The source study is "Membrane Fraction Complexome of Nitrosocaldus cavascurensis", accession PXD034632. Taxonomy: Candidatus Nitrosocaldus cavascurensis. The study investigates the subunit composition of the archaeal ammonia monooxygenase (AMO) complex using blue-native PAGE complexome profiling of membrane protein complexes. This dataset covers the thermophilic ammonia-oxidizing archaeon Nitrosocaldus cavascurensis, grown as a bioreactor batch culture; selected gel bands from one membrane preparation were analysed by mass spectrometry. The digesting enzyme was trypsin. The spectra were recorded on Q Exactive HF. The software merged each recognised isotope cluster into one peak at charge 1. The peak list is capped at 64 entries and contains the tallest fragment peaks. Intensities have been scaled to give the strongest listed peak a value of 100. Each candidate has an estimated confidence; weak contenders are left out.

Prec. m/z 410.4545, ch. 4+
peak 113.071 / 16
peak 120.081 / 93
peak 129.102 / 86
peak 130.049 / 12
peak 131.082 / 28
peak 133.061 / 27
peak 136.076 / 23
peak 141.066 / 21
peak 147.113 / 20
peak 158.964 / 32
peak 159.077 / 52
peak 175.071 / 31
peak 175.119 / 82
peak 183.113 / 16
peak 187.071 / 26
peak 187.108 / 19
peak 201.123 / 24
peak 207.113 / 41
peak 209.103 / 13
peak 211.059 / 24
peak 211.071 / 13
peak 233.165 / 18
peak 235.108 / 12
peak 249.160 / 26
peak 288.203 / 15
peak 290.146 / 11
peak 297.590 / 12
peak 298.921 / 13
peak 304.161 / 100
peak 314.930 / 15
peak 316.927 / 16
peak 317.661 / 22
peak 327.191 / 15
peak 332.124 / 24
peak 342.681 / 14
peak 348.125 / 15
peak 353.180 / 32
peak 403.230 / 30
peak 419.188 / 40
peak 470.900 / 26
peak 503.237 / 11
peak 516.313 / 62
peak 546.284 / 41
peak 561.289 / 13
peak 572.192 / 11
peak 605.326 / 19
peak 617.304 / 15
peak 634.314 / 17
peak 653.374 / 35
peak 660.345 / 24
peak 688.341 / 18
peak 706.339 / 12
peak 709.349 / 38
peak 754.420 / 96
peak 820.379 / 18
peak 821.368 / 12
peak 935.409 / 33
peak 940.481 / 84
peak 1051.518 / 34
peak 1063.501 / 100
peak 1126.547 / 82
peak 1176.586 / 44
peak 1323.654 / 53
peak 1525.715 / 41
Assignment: LDSFIKDDASKDER, probability 0.99
Error: -0.5 ppm | Matched intensity: 35% | Backbone bonds with an ion: 12 of 13 | Source protein: Putative Surface associated S-layer protein (NCAV_0188, A0A2K5AP17) | Residues: 272-285 | Observed mass: 1637.789 Da
Interpreted peaks:
peak 113.071 / 16 = ?
peak 120.081 / 93 = immonium F
peak 129.102 / 86 = ?
peak 130.049 / 12 = ?
peak 131.082 / 28 = ?
peak 133.061 / 27 = ?
peak 136.076 / 23 = ?
peak 141.066 / 21 = ?
peak 147.113 / 20 = ?
peak 158.964 / 32 = ?
peak 159.077 / 52 = ?
peak 175.071 / 31 = ?
peak 175.119 / 82 = y1
peak 183.113 / 16 = ?
peak 187.071 / 26 = ?
peak 187.108 / 19 = ?
peak 201.123 / 24 = a2
peak 207.113 / 41 = ?
peak 209.103 / 13 = ?
peak 211.059 / 24 = ?
peak 211.071 / 13 = ?
peak 233.165 / 18 = ?
peak 235.108 / 12 = ?
peak 249.160 / 26 = ?
peak 288.203 / 15 = ?
peak 290.146 / 11 = ?
peak 297.590 / 12 = ?
peak 298.921 / 13 = ?
peak 304.161 / 100 = y2
peak 314.930 / 15 = ?
peak 316.927 / 16 = ?
peak 317.661 / 22 = y5++
peak 327.191 / 15 = ?
peak 332.124 / 24 = ?
peak 342.681 / 14 = ?
peak 348.125 / 15 = ?
peak 353.180 / 32 = y6++
peak 403.230 / 30 = ?
peak 419.188 / 40 = y3
peak 470.900 / 26 = y12+++
peak 503.237 / 11 = ?
peak 516.313 / 62 = ?
peak 546.284 / 41 = ?
peak 561.289 / 13 = ?
peak 572.192 / 11 = ?
peak 605.326 / 19 = ?
peak 617.304 / 15 = ?
peak 634.314 / 17 = y5
peak 653.374 / 35 = ?
peak 660.345 / 24 = ?
peak 688.341 / 18 = ?
peak 706.339 / 12 = ?
peak 709.349 / 38 = ?
peak 754.420 / 96 = ?
peak 820.379 / 18 = y7
peak 821.368 / 12 = ?
peak 935.409 / 33 = y8
peak 940.481 / 84 = ?
peak 1051.518 / 34 = ?
peak 1063.501 / 100 = y9
peak 1126.547 / 82 = ?
peak 1176.586 / 44 = y10
peak 1323.654 / 53 = y11
peak 1525.715 / 41 = y13